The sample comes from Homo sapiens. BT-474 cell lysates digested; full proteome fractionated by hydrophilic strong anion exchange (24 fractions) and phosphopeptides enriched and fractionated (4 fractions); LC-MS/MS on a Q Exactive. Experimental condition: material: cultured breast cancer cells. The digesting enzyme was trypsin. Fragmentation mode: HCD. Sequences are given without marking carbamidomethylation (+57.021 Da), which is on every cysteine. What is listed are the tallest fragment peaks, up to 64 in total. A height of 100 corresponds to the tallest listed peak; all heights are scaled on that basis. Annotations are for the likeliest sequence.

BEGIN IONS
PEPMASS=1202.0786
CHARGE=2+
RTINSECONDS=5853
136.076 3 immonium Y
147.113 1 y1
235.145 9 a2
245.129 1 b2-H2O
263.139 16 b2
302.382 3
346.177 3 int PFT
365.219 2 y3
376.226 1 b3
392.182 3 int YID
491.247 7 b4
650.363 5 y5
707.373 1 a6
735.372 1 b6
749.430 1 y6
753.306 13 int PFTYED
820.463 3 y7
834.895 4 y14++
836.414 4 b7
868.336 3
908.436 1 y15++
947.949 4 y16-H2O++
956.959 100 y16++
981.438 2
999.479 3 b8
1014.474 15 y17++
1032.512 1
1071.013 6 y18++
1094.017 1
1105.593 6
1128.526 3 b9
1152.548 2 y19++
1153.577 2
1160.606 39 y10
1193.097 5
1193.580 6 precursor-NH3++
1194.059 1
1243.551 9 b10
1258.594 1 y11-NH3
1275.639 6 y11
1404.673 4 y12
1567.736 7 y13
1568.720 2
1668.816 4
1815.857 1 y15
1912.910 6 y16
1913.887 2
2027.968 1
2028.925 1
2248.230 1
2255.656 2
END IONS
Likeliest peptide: VYIDPFTYEDPNEAVREFAK
Confidence in the match: 0.99
Mods: none
Share of listed intensity explained: 89%
Bonds covered: 15 of 19
Measured neutral mass: 2402.143 Da
Order not shown by the fragments: P11-E13, R16-E17, F18-A19